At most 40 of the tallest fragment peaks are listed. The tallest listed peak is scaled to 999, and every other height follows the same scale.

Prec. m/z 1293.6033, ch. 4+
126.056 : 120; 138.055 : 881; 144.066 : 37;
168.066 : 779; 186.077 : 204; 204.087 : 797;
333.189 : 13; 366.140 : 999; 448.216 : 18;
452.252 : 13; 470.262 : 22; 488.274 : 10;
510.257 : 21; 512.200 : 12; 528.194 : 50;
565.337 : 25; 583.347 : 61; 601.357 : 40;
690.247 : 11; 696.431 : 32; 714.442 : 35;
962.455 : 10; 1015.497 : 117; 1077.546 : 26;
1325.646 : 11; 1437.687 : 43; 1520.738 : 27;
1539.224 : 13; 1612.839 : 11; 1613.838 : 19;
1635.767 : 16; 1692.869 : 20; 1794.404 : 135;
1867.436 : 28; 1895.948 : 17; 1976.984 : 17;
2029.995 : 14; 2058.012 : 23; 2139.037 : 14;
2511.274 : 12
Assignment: not identified
Observed mass: 5170.384 Da

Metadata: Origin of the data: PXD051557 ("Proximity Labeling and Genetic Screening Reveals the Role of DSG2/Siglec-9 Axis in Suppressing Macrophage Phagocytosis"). Species: Homo sapiens. Recorded for this sample: strain: A375 melanoma cell line; material: cells; extract: streptavidin enrichment of biotinylated proteins. Enzyme: trypsin. Spectra from Q Exactive, fragmentation method HCD.